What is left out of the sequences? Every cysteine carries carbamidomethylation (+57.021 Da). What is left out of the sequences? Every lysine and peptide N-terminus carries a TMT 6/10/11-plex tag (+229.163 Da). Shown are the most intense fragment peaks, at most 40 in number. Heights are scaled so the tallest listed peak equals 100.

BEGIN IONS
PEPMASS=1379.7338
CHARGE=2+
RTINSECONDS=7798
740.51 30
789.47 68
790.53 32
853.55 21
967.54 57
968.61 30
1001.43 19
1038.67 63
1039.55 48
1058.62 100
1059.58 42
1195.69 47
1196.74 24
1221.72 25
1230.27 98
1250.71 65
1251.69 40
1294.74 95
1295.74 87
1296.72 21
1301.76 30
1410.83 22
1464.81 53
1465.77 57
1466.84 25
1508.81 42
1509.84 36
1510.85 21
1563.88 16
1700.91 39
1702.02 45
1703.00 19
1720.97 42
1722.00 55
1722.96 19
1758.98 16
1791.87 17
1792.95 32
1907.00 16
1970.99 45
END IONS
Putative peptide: APEVNLNAPDVDVHGPDWNLK, 0.99
Modifications: only the fixed ones | Chemical formula: C118[13C]8H194N30[15N]2O37 | Mass error: +1.4 ppm | Cleavages seen: 9 of 20 | Species: Homo sapiens | Neutral mass: 2757.453 Da | Residues the ladder does not order: A1-N5, P9-D10, V11-D12, G15-D17, W18-K21
Ions assigned:
b5	740.51
y4	789.47
y4 13C	790.53
b6	853.55
b7	967.54
b7 13C	968.61
y6 or y16-H2O++	1001.43
b8	1038.67
b8 13C	1039.55
y7	1058.62
y7 13C	1059.58
y8	1195.69
y8 13C	1196.74
b10	1250.71
b10 13C	1251.69
y9	1294.74
y9 13C	1295.74
b12	1464.81
b12 13C	1465.77
y11	1508.81
y11 13C	1509.84
b13	1563.88
b14	1700.91
b14 13C	1702.02
y13	1720.97
y13 13C	1722.00
y14	1791.87

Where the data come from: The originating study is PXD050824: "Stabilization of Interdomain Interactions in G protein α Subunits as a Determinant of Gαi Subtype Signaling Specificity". Species sampled: Homo sapiens. Proteolysis was carried out with trypsin. The instrument was Orbitrap Fusion, and the fragmentation method was CID. Expect fragment mass errors of up to 0.5 m/z.